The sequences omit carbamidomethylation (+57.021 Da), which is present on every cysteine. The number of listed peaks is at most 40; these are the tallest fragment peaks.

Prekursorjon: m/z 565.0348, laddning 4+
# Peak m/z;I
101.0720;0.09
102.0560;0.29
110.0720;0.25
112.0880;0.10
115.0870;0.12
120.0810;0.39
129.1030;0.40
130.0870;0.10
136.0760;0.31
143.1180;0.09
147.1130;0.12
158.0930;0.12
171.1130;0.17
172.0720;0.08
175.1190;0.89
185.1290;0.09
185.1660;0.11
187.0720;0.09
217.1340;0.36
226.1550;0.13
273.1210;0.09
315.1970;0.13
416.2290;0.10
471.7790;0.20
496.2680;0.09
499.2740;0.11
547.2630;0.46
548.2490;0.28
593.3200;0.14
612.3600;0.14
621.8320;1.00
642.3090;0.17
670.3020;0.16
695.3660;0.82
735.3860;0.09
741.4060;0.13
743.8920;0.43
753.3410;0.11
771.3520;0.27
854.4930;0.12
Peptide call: TPKEEGEPFGNEALELANRR
How sure: good
Monoisotopic mass: 2256.1135 Da
Mass error: -1.5 ppm
Backbone bonds with an ion: 8 of 19
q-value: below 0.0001
From protein: Probable endonuclease LCL3 (NCU02134, Q7SE42)
Position in protein: 523-542
Matched peaks: y1 at 175.1190, y5^2+ at 315.1970, y8^2+ at 471.7790, y10^2+ at 593.3200, y11^2+ at 621.8320, y12^2+ at 695.3660, y13^2+ at 743.8920, y13^3+ at 496.2680, b6 at 642.3090, b7 at 771.3520, y1-17 at 158.0930, y4-17 at 499.2740, y5-17 at 612.3600, y6-17 at 741.4060, y7-17 at 854.4930, y13-17^2+ at 735.3860, b7-18 at 753.3410, a2 at 171.1130, int. GN at 172.0720, int. AL at 185.1290, int. EG at 187.0720, int. PK at 226.1550, int. PKEEGE at 670.3020, imm E at 102.0560, imm R-17 at 112.0880, imm F at 120.0810

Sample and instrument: Sample: Neurospora crassa. Recorded for this sample: strain: FGSC 2489; genotype: wild type; medium: Vogel's salts, pre-grown on 2% sucrose; treatment: D-galacturonic acid + L-rhamnose; dose: 1 mM each; time: 2 minute. enzyme=trypsin. Spectra from Q Exactive.